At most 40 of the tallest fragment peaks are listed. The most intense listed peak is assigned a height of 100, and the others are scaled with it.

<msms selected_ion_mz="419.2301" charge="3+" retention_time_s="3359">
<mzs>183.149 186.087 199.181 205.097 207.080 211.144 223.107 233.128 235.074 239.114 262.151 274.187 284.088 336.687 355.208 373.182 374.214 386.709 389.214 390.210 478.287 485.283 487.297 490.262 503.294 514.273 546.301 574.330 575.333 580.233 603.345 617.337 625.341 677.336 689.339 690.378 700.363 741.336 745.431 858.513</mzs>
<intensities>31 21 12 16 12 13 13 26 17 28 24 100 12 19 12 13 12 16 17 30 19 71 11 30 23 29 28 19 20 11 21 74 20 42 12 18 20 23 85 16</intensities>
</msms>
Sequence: ANDPIKNIQSR [near certain]
Calculated mass: 1254.6680 Da; Mass error: +0.3 ppm; Matched intensity: 38%; Backbone bonds with an ion: 8 of 10; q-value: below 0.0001; Precursor neutral mass: 1254.668 Da; Stretches of unproven order: A1-N2, S10-R11
Peak identities: y6 (745.431) | y5 (617.337) | y4-H2O (485.283) | y3 (390.210) | y2 (262.151) | y4 (503.294) | b2 (186.087) | y8 2+ (478.287) | y7 (858.513) | y3-NH3 (373.182) | b3-NH3 (284.088)
Likely interfering peptide: HTPEDVSLQAR, 3+, precursor 418.22. Ions: b2 (239.114) | y3 (374.214) | y4 (487.297) | y5 (574.330) | b5 (580.233)

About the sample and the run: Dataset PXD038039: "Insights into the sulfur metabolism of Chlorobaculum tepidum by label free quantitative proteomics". Sample organism: Chlorobaculum tepidum TLS. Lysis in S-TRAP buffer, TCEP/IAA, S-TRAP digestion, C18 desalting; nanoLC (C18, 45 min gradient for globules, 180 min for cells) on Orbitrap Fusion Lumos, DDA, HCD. The peptides come from proteins digested with trypsin. Fragmented by HCD.